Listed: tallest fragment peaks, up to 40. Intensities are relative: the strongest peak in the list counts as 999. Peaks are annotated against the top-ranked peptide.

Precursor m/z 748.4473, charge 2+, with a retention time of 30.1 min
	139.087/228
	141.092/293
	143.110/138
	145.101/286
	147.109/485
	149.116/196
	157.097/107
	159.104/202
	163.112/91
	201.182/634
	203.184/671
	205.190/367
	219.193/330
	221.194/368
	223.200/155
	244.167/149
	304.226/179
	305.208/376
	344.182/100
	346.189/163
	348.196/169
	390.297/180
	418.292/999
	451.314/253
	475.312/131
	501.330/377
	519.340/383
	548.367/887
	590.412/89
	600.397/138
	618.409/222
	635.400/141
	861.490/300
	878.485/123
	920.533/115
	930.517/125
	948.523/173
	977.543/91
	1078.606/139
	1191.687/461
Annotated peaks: y1 at 451.314, y2 at 548.367, y3 at 635.400, y5 at 878.485, y6 at 977.543, y7 at 1078.606, b1 at 418.292, b2 at 519.340, b3 at 618.409, b5 at 861.490, b6 at 948.523, b2-H2O at 501.330, b3-H2O at 600.397, b6-H2O at 930.517, a1 at 390.297, a3 at 590.412, a6 at 920.533, whole tag at 305.208
Assignment: [+304.2054]-LTVENSPK[+304.2054]
Chance of being right: 99%
PTMs: an iTRAQ 8-plex tag on the N-terminus and an iTRAQ 8-plex tag on K8
Precursor error: -4.5 ppm
Matched intensity: 46%
Cleavages seen: 6 of 7
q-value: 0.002
From protein: Density-regulated protein (DENR, A0A452G331)
Protein positions: 68-75
Species: Capra hircus
Neutral mass: 1494.880 Da
Residues whose order the peaks leave open: E4-N5

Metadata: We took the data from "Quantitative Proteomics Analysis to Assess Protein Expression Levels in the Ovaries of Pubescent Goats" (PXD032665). Sample source (organism): Capra hircus. Experimental condition: strain: Anhui white goat; material: ovary; itraq mix: prepubertal and pubertal ovaries. enzyme=trypsin. Instrument: Q Exactive HF.